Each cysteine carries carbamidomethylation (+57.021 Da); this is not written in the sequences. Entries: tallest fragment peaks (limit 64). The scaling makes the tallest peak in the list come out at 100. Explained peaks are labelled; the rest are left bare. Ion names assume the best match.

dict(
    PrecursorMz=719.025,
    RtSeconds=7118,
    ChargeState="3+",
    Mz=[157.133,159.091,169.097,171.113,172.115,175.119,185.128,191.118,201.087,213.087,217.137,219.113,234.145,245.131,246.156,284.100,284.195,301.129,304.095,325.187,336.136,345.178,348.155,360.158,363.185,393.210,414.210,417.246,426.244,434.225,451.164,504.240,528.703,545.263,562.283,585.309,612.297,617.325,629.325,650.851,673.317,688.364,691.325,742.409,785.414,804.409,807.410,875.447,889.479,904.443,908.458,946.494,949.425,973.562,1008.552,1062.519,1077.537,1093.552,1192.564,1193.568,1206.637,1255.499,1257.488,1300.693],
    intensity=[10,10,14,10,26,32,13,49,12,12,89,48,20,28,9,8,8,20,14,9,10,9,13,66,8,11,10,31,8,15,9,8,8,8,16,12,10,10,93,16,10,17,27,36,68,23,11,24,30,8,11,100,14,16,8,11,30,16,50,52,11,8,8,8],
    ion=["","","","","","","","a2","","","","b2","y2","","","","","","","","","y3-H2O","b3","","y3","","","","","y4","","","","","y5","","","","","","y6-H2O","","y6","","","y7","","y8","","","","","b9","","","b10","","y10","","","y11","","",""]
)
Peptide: FAEADSEKALFAALEQAESK 0.99
Molecular formula: C95H147N23O34; Calculated monoisotopic mass: 2154.0481 Da; Measured neutral mass: 2154.053 Da; Residues the ladder does not order: F1-A2, A4-A9, F11-A12, S19-K20
Likely interfering peptide: MLDMGFIPDIER (2+), giving y1 175.119, b2 245.131, b3 360.158, y3 417.246, y5 629.325, y6 742.409, y7 889.479, y8 946.494, y9 1077.537, y10 1192.564

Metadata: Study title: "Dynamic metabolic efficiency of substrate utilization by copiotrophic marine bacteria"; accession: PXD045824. Organisms in this study: Alteromonas macleodii and Ruegeria pomeroyi DSS-3. Experimental condition: strain: DSS-3; material: cells; medium: acetate. The protease here was trypsin. Instrument | Orbitrap Fusion.